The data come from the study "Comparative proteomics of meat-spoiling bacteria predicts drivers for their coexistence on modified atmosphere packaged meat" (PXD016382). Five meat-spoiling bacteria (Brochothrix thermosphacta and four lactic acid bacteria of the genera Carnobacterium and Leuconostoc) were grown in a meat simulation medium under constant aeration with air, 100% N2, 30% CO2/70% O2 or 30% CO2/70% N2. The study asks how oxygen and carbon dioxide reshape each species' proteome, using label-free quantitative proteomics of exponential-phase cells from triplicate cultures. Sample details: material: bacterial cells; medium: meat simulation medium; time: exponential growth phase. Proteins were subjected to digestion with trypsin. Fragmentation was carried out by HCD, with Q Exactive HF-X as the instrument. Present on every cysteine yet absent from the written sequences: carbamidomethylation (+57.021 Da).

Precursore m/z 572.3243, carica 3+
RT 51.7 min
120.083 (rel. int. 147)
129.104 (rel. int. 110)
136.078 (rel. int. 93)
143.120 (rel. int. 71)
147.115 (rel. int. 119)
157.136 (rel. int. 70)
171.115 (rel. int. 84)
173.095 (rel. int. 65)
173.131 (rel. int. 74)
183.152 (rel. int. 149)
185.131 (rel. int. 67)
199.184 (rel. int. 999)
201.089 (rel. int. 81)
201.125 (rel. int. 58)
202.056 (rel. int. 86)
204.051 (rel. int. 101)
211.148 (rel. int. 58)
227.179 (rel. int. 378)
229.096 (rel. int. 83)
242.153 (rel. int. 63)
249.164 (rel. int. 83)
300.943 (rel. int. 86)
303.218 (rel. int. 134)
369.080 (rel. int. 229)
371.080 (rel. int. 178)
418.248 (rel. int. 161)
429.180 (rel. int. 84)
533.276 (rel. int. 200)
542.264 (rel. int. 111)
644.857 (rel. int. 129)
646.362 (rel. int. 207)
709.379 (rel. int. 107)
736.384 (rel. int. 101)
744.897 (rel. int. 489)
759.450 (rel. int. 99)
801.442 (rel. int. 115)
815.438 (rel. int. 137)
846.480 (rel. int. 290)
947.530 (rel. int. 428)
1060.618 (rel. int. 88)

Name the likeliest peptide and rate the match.
LLAENNLTSLIDDRK (confidence 99%)

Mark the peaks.
a2 199.18
y13²⁺ 744.90
y8 947.53
b2 227.18
y7 846.48
y5 646.36
y4 533.28
y3 418.25
y2 303.22
y11²⁺ 644.86
y1 147.12
y14²⁺ 801.44
y1-H2O 129.10
y12²⁺ 709.38
y13-NH3²⁺ 736.38
y6 759.45
y9 1060.62
int. AENN 429.18
int. NN 229.10
int. AE 201.09
int. SL-CO 173.13
int. LA-CO 157.14
int. LA 185.13
int. AE-CO 173.10
int. SL 201.13

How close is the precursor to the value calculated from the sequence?
The computed m/z is 572.3160; the error is therefore +14.5 ppm.

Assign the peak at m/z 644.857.
For m/z 644.857, the assignment is y11²⁺: the last 11 residues (NNLTSLIDDRK), charge 2+.